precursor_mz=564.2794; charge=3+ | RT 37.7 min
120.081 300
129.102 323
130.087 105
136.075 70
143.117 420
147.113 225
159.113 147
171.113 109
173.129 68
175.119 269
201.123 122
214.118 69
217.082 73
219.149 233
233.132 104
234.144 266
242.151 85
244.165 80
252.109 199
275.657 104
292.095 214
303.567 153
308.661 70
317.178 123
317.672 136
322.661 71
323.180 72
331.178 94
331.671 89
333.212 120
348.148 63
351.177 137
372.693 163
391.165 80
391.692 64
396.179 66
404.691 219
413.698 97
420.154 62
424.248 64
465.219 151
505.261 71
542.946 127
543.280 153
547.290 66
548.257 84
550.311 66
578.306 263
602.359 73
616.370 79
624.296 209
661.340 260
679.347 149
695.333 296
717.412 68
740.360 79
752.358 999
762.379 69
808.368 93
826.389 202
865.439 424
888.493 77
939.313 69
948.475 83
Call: GGHVNLTM(+15.99)LGAM(+31.99)QVSK
Probability correct: 85%
PTMs: oxidation on M8 and dioxidation on M12; Precursor mass error: -0.9 ppm; Bond coverage: 12 of 15; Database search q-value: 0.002; Protein match: Succinyl-CoA:3-ketoacid-coenzyme A transferase (OXCT1, A0A3Q1LIX4); Position in protein: 391-406; Species: Bos taurus; Observed mass: 1689.816 Da
Fragment assignments: y1 147.113, y2 234.144, y3 333.212, y5 624.296, y6 695.333, y7 752.358, y8 865.439, b3 252.109, b4 351.177, b5 465.219, b6 578.306, b7 679.347, b8 826.389, b8^2 413.698, y1-H2O 129.102, y1-NH3 130.087, y9-CH4SO 948.475, y10-H2O^2 548.257, b7-H2O 661.340, b7-H2O^2 331.178, b7-NH3^2 331.671, b8-H2O 808.368, b8-H2O^2 404.691, a4 323.180, a6 550.311, prec-CH4SO^3 542.946, int LG-CO 143.117, int LG 171.113, int VN 214.118, int LGA 242.151, int M(+31.99)Q 292.095, int M(+31.99)QV 391.165, int GAM(+31.99)Q 420.154, prec-CH4SO^3 iso1 543.280

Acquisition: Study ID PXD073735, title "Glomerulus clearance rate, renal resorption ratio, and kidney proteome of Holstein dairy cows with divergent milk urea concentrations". The sample was taken from Bos taurus. The sample: strain: German Holstein; material: kidney cortex and medulla; medium: total mixed ration, 15% crude protein. The sample was digested using trypsin. The mass spectrometer used for acquisition was Q Exactive HF.